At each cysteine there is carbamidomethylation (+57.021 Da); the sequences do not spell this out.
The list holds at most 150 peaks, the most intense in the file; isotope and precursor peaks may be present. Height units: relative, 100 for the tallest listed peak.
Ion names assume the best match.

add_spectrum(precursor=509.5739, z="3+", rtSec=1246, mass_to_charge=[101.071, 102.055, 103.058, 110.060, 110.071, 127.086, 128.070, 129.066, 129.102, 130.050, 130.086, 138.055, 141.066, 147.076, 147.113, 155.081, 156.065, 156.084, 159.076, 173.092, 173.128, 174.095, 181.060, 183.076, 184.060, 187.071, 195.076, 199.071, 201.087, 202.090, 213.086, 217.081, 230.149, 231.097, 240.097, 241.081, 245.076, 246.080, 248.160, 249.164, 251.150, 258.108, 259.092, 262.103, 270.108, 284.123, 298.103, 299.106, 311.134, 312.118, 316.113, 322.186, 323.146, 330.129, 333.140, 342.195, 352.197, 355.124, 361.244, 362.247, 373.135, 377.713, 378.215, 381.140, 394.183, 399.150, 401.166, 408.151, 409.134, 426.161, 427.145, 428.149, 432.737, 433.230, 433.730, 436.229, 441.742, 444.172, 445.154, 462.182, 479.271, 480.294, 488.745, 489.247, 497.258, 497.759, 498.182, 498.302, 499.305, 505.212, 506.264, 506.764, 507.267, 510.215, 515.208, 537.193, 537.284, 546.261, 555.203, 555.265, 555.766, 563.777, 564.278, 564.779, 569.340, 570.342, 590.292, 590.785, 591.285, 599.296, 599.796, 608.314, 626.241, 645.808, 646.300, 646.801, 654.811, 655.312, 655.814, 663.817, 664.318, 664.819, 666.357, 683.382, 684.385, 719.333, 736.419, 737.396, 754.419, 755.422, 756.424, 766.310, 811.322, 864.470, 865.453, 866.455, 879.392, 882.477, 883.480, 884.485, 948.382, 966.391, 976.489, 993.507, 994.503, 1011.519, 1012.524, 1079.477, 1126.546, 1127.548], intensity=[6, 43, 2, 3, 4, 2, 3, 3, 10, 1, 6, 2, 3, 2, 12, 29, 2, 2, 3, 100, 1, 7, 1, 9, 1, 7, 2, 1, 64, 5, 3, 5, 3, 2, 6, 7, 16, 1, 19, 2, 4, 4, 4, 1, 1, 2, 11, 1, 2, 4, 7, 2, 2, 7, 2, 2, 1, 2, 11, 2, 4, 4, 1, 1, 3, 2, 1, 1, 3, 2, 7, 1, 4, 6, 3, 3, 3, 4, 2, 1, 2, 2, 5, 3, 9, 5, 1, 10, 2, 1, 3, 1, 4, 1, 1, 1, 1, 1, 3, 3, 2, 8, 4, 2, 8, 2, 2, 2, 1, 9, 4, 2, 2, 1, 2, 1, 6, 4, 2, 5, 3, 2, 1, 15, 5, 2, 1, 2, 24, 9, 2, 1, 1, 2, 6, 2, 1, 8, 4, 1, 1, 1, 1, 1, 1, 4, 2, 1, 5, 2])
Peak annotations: Imm-Q 101.071 | Imm-E 102.055 | Imm-E iso1 103.058 | Imm-H 110.071 | y1-H2O 129.102 | y1-NH3 130.086 | y1 147.113 | internal AD-CO 159.076 | a2 173.092 | a2 iso1 174.095 | b2-H2O 183.076 | internal AD 187.071 | b2 201.087 | b2 iso1 202.090 | internal DE-CO 217.081 | y2-H2O 230.149 | internal EE-CO 231.097 | internal EQ-H2O 240.097 | internal EE-H2O 241.081 | internal DE 245.076 | internal DE iso1 246.080 | y2 248.160 | y2 iso1 249.164 | internal HL 251.150 | internal EQ 258.108 | internal EE 259.092 | internal EAD-H2O 298.103 | internal EAD-H2O iso1 299.106 | b3-H2O 312.118 | internal EAD 316.113 | internal AHL 322.186 | internal NAH 323.146 | b3 330.129 | y6(2+) 342.195 | internal HLT 352.197 | internal DEQ-H2O 355.124 | y3 361.244 | y3 iso1 362.247 | internal DEQ 373.135 | y7(2+) 377.713 | y7(2+) iso1 378.215 | internal ANAH 394.183 | b4 401.166 | y8-H2O(2+) 432.737 | y8-NH3(2+) 433.230 | y8-NH3(2+) iso1 433.730 | internal NAHL 436.229 | y8(2+) 441.742 | internal ADEQ 444.172 | internal EEAD 445.154 | y4-H2O 480.294 | y9-H2O(2+) 497.258 | y9-H2O(2+) iso1 497.759 | b5-H2O 498.182 | y4 498.302 | y4 iso1 499.305 | y9(2+) 506.264 | y9(2+) iso1 506.764 | y10-NH3(2+) 555.265 | y10-NH3(2+) iso1 555.766 | y10(2+) 563.777 | y10(2+) iso1 564.278 | y10(2+) iso2 564.779 | y5 569.340 | y5 iso1 570.342 | y11-H2O(2+) 590.292 | y11-NH3(2+) 590.785 | y11-NH3(2+) iso1 591.285 | y11(2+) 599.296 | y11(2+) iso1 599.796 | y12-H2O(2+) 654.811 | y12-H2O(2+) iso1 655.312 | y12-H2O(2+) iso2 655.814 | y12(2+) 663.817 | y12(2+) iso1 664.318 | y12(2+) iso2 664.819 | y6-NH3 666.357 | y6 683.382 | y6 iso1 684.385 | y13-H2O(2+) 719.333 | y7-NH3 737.396 | y7 754.419 | y7 iso1 755.422 | y7 iso2 756.424 | y8-H2O 864.470 | y8-NH3 865.453 | y8-NH3 iso1 866.455 | y8 882.477 | y8 iso1 883.480 | y8 iso2 884.485 | y9-H2O 993.507 | y9-H2O iso1 994.503 | y9 1011.519 | y9 iso1 1012.524 | y10 1126.546 | y10 iso1 1127.548
Shortlist:
#1 AEEADEQANAHLTK (prob. 99%)
PTMs: none
Molecular formula: C62H99N19O26
Monoisotopic mass: 1525.7009 Da
Explained intensity: 83%
Observed mass: 1525.700 Da
Order not fixed by the main ion series: A1-E2

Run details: Sample origin: Homo sapiens. Sample details: method: strong cation exchange fractionation; extract: strong cation exchange peptide fraction; fraction: SCX fraction 3. Note that fragmentation was by HCD.